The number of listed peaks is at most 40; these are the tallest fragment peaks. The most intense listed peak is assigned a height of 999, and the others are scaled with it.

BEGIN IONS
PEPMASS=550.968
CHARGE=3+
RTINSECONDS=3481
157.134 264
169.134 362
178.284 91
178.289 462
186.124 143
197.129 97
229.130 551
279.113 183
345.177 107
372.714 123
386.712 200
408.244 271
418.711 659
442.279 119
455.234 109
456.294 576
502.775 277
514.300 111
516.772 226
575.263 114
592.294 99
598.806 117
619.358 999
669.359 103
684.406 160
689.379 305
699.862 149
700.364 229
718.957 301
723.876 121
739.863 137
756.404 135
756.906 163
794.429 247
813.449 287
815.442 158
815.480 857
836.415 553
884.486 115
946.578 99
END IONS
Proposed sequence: FPHPPLM[Oxidation]PVYPVAR[Methyl], 35%
Ion assignments: {"169.134": "PV-CO internal", "197.129": "PV internal", "408.244": "y(7)^2", "418.711": "b(7)^2", "455.234": "PPLM[Oxidation] internal", "456.294": "y(4)", "516.772": "b(9)^2", "619.358": "y(5)", "689.379": "b(6)", "815.480": "y(7)", "836.415": "b(7)"}

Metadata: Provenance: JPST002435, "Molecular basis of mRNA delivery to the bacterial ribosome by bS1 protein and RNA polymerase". The sample is from Escherichia coli. The sample: fraction: peptide SEC fraction 9. Proteins were subjected to digestion with trypsin. Acquisition: HCD on Orbitrap Fusion Lumos.